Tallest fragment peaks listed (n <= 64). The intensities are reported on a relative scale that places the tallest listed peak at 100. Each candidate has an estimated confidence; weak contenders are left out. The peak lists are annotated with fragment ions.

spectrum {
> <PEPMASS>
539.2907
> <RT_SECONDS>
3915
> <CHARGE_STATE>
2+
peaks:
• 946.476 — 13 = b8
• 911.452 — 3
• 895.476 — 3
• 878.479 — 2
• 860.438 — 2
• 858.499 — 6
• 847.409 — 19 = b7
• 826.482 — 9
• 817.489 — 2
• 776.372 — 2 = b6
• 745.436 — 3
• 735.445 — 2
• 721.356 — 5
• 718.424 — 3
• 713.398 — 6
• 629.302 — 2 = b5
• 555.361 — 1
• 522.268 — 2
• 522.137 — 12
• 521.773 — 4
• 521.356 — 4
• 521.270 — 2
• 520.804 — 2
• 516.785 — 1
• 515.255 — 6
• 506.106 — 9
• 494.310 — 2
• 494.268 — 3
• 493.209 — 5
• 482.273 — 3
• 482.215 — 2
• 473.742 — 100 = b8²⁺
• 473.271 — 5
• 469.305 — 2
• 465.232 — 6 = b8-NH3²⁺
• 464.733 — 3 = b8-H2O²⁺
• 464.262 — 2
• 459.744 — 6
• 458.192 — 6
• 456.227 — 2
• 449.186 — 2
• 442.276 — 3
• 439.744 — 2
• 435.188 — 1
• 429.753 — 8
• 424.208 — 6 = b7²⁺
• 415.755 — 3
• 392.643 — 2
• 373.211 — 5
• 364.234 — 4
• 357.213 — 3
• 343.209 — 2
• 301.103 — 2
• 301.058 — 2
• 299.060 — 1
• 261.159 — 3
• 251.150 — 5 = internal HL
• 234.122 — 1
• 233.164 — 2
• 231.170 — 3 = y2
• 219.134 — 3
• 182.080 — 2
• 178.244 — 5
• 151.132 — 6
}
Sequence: NHLTYFAVL (99%)
Molecular formula: C52H76N12O13
Calculated monoisotopic mass: 1076.5655 Da
Matched intensity: 46%
Precursor neutral mass: 1076.567 Da
Order not shown by the fragments: N1-Y5

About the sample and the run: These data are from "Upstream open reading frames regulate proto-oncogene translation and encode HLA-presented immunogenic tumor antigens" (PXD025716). Source species: Homo sapiens. Experimental condition: material: CD34-enriched hematopoietic progenitor cells from mobilized blood; clinical group: benign (no hematological malignancy); extract: HLA class I peptides (W6/32 immunoaffinity); method: nano-LC-MS/MS, Orbitrap Fusion Lumos, CID, positive. Measurement was carried out with no protease digestion. The experiment used CID for fragmentation.